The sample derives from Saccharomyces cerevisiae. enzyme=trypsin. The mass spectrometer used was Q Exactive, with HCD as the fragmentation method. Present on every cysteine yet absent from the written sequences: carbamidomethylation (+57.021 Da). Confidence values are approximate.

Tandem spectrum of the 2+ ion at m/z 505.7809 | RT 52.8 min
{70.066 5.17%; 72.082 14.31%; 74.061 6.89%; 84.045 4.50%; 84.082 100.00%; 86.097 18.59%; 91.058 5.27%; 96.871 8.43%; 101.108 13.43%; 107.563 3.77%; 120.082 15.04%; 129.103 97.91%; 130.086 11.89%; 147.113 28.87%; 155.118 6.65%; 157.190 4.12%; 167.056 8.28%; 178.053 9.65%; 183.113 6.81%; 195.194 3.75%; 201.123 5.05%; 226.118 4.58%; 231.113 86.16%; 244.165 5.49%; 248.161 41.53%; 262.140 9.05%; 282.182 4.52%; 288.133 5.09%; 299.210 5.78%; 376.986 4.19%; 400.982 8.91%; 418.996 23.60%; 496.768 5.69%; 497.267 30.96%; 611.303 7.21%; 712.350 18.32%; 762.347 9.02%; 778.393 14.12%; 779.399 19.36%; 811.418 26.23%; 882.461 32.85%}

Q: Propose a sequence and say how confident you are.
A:
- KAVTTTFDK (firm, 99%)

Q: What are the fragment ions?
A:
  147.113 y1
  262.140 y2
  611.303 y5
  712.350 y6
  811.418 y7
  882.461 y8
  299.210 b3
  129.103 y1-H2O
  130.086 y1-NH3
  183.113 b2-NH3
  282.182 b3-NH3
  101.108 a1
  496.768 p-H2O^2+
  497.267 p-NH3^2+
  72.082 immonium V
  74.061 immonium T
  84.082 immonium K-NH3
  120.082 immonium F

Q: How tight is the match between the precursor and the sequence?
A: theoretical_mz=505.7795; error=+2.8 ppm.

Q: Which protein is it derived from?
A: 3-isopropylmalate dehydratase (LEU1, P07264), residues 766 to 774.